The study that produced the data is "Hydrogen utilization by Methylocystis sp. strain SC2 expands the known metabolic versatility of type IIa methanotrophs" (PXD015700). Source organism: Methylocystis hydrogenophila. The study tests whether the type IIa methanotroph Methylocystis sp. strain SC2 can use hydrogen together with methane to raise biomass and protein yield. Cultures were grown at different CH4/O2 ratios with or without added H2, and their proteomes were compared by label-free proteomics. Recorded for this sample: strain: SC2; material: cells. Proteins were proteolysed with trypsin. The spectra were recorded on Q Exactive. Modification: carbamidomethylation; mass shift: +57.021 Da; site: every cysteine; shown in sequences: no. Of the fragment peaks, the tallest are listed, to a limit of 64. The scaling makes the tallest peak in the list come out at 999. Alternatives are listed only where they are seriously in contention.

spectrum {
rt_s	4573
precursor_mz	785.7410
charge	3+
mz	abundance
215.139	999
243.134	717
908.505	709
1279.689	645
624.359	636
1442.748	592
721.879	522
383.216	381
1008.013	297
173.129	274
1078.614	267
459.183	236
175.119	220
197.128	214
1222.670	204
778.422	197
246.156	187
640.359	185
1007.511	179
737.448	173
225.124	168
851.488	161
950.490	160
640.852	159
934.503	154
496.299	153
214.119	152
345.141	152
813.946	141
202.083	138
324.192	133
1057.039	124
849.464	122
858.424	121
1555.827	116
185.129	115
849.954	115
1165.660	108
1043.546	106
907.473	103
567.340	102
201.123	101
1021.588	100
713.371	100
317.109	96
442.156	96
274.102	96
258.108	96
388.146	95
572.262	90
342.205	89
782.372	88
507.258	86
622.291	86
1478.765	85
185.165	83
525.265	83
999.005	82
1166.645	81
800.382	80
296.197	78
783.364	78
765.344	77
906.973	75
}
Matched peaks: 175.12 is y1, 246.16 is y2, 383.22 is y3, 496.30 is y4, 567.34 is y5, 624.36 is y6, 737.45 is y7, 851.49 is y8, 908.51 is y9, 1021.59 is y10, 1078.61 is y11, 1165.66 is y12, 1222.67 is y13, 1279.69 is y14, 640.36 is y14^2+, 1442.75 is y15, 721.88 is y15^2+, 1555.83 is y16, 778.42 is y16^2+, 813.95 is y17^2+, 849.46 is y18^2+, 906.97 is y19^2+, 950.49 is y20^2+, 1007.51 is y21^2+, 1057.04 is y22^2+, 243.13 is b2, 342.21 is b3, 800.38 is b8, 713.37 is y15-17^2+, 999.01 is y21-17^2+, 225.12 is b2-18, 324.19 is b3-18, 525.27 is b5-18, 782.37 is b8-18, 783.36 is b8-17, 215.14 is a2, 185.13 is AI internal, 202.08 is NS internal, 214.12 is VN internal, 258.11 is DAA internal, 274.10 is SDA internal, 317.11 is NSD internal, 345.14 is SDAA internal, 388.15 is NSDA internal, 907.47 is y19^2+ iso1, 1008.01 is y21^2+ iso1
Peptide: ELVNSDAAIYGGSGLGNLGAIHAR
Probability: 99%
Elemental formula: C101H163N31O34
Source protein: 1,4-alpha-glucan branching enzyme GlgB (glgB, A0ABX6EH50)
Measured neutral mass: 2354.201 Da
Residues the ladder does not order: E1-L2